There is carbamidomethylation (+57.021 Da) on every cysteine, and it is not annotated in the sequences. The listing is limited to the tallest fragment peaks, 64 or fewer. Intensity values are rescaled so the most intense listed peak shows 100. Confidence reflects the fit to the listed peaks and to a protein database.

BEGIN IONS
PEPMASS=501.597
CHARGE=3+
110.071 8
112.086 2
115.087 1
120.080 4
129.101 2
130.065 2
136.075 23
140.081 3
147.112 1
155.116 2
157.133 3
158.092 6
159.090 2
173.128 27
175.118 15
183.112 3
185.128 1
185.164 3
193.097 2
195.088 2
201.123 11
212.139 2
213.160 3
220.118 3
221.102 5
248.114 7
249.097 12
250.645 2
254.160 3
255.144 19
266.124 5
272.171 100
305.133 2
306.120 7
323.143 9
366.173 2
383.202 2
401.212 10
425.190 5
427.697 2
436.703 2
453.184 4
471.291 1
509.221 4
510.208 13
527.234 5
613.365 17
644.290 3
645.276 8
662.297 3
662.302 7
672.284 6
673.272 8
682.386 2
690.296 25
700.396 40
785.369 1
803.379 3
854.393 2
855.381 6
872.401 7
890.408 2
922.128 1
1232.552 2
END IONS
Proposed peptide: QHGFAYVSIVEPR
Probability correct: 0.99
Also possible: n/a
Modified residues: none
Theoretical neutral mass: 1501.7678 Da
Matched intensity: 73%
Backbone bonds with an ion: 8 of 12
Order not fixed by the main ion series: Q1-H2, F4-V7
Fragment assignments:
y1: 175.118
y2: 272.171
y3: 401.212
y4 2+: 250.645
y5: 613.365
y6: 700.396
b2: 266.124
b3: 323.143
b7: 803.379
b8: 890.408
y1-NH3: 158.092
y2-H2O: 254.160
y2-NH3: 255.144
y3-H2O: 383.202
y6-H2O: 682.386
b2-H2O: 248.114
b2-NH3: 249.097
b3-H2O: 305.133
b3-NH3: 306.120
b4-NH3: 453.184
b7-H2O: 785.369
b8-H2O: 872.401
b8-H2O 2+: 436.703
int. SI-CO: 173.128
int. SI-H2O: 183.112
int. IV-CO: 185.164
int. HG: 195.088
int. SI: 201.123
int. IV: 213.160
imm(H): 110.071
imm(R-NH3): 112.086
imm(F): 120.080
imm(Y): 136.075

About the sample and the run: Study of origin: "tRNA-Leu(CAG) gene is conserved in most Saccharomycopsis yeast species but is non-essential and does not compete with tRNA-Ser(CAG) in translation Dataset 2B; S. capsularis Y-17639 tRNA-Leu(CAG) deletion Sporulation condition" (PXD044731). Sample from Saccharomycopsis capsularis. Proteolysis was carried out with trypsin. The data come from Q Exactive. Fragment m/z values are singly charged equivalents where a charge could be assigned, and as recorded otherwise.